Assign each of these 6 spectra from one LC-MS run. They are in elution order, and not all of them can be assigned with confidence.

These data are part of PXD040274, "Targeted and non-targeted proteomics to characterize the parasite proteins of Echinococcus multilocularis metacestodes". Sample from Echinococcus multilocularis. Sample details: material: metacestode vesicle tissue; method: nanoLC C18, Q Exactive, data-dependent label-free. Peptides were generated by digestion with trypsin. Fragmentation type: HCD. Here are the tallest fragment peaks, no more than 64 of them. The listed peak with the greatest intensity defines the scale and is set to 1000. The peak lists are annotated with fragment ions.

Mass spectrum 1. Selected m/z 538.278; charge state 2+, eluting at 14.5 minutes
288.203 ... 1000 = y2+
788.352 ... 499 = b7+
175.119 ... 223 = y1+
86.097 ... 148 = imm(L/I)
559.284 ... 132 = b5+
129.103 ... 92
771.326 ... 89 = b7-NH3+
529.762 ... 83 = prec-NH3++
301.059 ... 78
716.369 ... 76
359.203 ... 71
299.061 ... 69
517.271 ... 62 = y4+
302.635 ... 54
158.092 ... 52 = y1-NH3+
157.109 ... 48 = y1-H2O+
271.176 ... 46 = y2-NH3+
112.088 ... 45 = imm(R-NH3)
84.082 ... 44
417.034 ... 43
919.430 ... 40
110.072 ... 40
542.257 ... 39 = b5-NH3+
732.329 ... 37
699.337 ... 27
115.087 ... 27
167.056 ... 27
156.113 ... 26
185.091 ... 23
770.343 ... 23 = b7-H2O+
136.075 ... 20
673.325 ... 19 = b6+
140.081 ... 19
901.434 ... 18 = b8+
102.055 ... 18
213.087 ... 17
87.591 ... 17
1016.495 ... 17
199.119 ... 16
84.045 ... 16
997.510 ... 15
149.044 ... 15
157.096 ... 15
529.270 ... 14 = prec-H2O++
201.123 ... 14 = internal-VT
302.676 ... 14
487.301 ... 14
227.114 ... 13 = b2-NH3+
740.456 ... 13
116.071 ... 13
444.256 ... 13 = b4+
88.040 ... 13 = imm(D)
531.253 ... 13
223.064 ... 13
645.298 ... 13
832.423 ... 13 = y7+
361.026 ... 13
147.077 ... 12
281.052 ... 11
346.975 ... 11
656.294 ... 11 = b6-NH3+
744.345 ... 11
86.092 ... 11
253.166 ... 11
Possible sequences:
- RSVTDNDIR | high, 99%
Modified residues: none | Order not fixed by the main ion series: R1-S2, V3-T4

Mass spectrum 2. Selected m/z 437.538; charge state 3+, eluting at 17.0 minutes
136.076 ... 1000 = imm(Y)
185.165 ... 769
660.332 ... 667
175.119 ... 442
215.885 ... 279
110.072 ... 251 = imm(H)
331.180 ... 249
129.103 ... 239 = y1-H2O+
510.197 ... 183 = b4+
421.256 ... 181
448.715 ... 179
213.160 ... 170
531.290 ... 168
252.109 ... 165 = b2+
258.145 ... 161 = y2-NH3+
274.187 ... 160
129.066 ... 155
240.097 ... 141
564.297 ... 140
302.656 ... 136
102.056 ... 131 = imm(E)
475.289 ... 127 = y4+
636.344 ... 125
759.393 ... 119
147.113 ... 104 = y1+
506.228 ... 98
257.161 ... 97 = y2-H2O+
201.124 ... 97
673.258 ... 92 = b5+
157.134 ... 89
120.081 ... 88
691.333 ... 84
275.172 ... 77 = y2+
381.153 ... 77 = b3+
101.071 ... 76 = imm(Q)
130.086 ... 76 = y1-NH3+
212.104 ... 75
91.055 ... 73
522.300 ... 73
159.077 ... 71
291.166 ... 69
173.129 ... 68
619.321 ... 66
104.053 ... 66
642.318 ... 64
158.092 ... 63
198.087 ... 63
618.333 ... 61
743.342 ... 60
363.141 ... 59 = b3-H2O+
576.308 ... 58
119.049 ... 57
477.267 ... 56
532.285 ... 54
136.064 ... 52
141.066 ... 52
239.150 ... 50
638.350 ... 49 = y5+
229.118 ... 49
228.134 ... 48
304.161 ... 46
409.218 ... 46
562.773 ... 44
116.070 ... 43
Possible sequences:
- HNEEYYTVQK | high, 99%
Modified residues: none | Order not fixed by the main ion series: H1-N2, T7-V8

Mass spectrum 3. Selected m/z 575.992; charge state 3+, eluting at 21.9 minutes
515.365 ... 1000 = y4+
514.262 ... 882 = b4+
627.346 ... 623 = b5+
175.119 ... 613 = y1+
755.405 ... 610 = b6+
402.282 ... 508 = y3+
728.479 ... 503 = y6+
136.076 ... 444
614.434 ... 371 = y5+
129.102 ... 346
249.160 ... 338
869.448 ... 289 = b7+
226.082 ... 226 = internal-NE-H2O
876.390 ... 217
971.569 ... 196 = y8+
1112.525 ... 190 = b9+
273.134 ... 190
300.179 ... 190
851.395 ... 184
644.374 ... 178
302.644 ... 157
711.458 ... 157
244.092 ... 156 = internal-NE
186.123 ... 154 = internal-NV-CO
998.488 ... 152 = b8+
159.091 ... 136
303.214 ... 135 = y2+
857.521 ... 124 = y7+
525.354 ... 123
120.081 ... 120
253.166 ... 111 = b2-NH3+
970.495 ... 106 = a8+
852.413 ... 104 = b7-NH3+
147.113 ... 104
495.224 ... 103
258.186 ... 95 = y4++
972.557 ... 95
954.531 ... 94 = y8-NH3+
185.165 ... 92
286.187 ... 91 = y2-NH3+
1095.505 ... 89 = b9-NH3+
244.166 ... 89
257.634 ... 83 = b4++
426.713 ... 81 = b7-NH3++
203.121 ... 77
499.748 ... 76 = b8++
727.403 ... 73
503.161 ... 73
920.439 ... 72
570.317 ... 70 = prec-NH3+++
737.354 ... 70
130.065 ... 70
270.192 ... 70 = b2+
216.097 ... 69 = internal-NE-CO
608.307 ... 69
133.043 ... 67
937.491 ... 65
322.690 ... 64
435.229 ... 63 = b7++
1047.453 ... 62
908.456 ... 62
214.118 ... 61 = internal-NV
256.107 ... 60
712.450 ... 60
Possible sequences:
- LREDLQNENVIVKR | high, 99%
Modified residues: none | Order not fixed by the main ion series: L1-R2, E3-D4

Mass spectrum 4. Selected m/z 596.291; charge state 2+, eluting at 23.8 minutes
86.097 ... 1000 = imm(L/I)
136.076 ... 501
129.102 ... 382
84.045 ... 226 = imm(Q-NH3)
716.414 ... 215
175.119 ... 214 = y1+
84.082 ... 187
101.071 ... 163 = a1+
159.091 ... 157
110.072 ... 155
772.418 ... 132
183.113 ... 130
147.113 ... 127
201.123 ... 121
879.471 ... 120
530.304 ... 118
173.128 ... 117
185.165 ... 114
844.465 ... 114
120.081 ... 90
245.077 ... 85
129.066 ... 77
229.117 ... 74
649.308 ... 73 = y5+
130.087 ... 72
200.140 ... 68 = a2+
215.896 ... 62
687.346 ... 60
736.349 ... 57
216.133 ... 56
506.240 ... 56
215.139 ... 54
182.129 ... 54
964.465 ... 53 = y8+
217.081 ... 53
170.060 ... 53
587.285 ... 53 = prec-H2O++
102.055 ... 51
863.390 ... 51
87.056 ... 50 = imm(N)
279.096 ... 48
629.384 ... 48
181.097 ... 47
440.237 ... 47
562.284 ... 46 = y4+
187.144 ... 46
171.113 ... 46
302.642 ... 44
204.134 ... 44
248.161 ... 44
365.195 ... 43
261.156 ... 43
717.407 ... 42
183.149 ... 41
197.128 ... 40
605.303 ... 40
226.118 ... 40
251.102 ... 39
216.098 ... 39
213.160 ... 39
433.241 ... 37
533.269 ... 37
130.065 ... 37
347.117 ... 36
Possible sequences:
- QVDSLSNLC[+57.0215]R | low, 60%
- WC[+57.0215]QSVGLNAR at M+1 | very low, 15%
Likely interfering peptide: QQSIMVGMGNK/2 at m/z 596.79, with y1+ 147.113, y2+ 261.156, y5+ 506.240, y6+ 605.303, b6+ 687.346, y7+ 736.349

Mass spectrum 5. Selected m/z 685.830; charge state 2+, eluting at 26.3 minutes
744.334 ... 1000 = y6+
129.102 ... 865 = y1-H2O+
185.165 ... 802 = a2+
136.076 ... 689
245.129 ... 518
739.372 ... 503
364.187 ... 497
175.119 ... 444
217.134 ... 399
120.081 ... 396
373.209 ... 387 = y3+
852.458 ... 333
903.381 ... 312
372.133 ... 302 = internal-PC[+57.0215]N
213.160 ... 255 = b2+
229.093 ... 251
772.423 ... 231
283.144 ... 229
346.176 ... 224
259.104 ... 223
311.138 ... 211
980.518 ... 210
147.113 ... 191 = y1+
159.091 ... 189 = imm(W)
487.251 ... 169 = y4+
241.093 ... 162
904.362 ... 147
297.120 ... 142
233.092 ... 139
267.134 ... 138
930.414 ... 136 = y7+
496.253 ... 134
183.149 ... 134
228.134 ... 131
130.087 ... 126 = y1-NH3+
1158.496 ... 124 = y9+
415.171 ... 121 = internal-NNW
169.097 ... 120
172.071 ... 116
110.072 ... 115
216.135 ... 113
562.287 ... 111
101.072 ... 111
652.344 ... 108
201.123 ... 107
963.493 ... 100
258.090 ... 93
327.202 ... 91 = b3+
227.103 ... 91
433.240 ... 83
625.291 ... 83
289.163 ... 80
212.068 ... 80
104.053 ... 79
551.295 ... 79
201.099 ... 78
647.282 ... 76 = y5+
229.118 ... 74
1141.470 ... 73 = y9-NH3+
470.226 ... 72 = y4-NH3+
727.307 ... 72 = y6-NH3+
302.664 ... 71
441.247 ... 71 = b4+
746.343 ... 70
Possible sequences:
- VINNWPC[+57.0215]NPEK | high, 99%
Modified residues: carbamidomethylation on C7 | Order not fixed by the main ion series: V1-I2, P9-E10

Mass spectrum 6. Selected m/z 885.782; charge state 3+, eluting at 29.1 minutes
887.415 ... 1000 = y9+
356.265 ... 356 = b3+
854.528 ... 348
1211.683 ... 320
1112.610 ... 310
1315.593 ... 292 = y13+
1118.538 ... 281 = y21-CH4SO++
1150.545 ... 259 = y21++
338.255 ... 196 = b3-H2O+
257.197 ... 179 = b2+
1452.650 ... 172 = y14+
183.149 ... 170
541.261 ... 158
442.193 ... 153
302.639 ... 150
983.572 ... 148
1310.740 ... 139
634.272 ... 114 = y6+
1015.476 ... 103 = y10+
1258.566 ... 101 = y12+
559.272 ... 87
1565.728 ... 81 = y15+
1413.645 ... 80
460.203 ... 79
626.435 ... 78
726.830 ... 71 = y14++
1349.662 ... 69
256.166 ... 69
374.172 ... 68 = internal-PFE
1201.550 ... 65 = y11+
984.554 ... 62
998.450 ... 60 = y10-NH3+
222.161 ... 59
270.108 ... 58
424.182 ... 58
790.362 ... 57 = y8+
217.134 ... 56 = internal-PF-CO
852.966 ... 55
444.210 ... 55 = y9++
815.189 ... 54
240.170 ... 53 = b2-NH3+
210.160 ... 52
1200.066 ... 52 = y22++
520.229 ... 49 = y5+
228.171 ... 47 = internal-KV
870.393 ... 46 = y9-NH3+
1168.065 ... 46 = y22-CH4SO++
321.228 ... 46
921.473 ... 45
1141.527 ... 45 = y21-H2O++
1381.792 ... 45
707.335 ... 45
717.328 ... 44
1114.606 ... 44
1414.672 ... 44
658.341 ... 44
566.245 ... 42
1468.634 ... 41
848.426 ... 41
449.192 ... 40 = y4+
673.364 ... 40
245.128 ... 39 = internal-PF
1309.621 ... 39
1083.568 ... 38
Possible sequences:
- KKVPFEM[+15.9949]TIIHGGWQPGVNAGGC[+57.0215]R | high, 99%
Modified residues: oxidation on M7 and carbamidomethylation on C23 | Order not fixed by the main ion series: P4-I9, G17-V18, G21-R24